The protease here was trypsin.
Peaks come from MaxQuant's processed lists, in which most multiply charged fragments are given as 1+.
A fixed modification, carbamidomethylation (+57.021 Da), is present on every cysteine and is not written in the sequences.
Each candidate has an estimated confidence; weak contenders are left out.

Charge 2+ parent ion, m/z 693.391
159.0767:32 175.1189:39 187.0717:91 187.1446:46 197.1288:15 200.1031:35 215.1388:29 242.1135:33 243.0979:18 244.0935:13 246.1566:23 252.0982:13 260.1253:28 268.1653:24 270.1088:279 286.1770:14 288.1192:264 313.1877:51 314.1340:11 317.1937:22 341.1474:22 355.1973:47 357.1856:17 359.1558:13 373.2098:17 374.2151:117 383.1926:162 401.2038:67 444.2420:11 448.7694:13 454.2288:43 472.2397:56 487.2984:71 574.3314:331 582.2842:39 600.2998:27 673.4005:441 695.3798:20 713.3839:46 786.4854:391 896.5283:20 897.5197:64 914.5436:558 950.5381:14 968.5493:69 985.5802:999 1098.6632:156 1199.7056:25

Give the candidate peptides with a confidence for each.
DATIAQLVSLGAAR
ID confidence: 0.99

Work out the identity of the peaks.
175.1189 -> y1; 246.1566 -> y2; 317.1937 -> y3; 374.2151 -> y4; 487.2984 -> y5; 574.3314 -> y6; 673.4005 -> y7; 786.4854 -> y8; 914.5436 -> y9; 985.5802 -> y10; 1098.6632 -> y11; 1199.7056 -> y12; 187.0717 -> b2; 288.1192 -> b3; 401.2038 -> b4; 472.2397 -> b5; 600.2998 -> b6; 713.3839 -> b7; 357.1856 -> y4-NH3; 896.5283 -> y9-H2O; 897.5197 -> y9-NH3; 448.7694 -> y9-H2O++; 968.5493 -> y10-NH3; 270.1088 -> b3-H2O; 383.1926 -> b4-H2O; 454.2288 -> b5-H2O; 582.2842 -> b6-H2O; 695.3798 -> b7-H2O; 159.0767 -> a2; 260.1253 -> a3; 373.2098 -> a4; 187.1446 -> TI-CO internal; 197.1288 -> TI-H2O internal; 200.1031 -> AQ internal; 215.1388 -> TI internal; 268.1653 -> ATI-H2O internal; 286.1770 -> ATI internal; 313.1877 -> IAQ internal

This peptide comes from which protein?
Afadin isoform X1 (LOC113495058, A0A7E5VM85, Trichoplusia ni), residues 1459 to 1472.

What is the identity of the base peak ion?
What appears at m/z 985.5802 is y10, namely the last 10 residues (AQLVSLGAAR), charge 1+.

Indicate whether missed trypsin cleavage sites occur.
Missed sites: 0.

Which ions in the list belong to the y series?
y1, y2, y3, y4, y5, y6, y7, y8, y9, y10, y11 and y12.